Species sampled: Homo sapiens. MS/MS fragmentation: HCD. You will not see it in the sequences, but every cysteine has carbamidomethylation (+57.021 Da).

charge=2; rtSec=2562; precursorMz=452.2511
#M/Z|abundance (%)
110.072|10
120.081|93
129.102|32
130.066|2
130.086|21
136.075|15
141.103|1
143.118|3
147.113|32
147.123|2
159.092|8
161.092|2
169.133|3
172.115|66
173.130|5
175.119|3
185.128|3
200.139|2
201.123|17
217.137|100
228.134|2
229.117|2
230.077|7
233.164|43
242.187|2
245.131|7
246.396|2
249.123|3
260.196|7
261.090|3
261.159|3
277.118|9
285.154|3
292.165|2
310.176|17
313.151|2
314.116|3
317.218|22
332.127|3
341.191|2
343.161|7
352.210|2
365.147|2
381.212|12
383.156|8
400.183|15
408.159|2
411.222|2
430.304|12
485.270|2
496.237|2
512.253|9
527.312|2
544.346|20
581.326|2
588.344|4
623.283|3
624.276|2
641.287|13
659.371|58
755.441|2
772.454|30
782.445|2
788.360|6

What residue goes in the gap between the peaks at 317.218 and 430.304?
Between the peaks lies a gap of 113.086, matching leucine or isoleucine (L/I), for which the residue mass is 113.084.

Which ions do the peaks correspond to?
147.113 y1
260.196 y2
317.218 y3
430.304 y4
544.346 y5
659.371 y6
772.454 y7
245.131 b2
129.102 y1-H2O
130.086 y1-NH3
242.187 y2-H2O
217.137 a2
200.139 internal NL-CO
201.123 internal LD-CO
228.134 internal NL
229.117 internal LD
230.077 internal DN
285.154 internal NLG
343.161 internal LDN
400.183 internal DNLG

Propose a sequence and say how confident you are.
MLDNLGLK - 0.99

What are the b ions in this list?
b2.

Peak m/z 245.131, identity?
The peak at m/z 245.131 is the ion b2, which here means the first 2 residues (ML), charge 1+.

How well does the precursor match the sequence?
The calculated m/z equals 452.2520; accordingly, the error equals -2.1 ppm.

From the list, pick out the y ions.
y1, y2, y3, y4, y5, y6 and y7.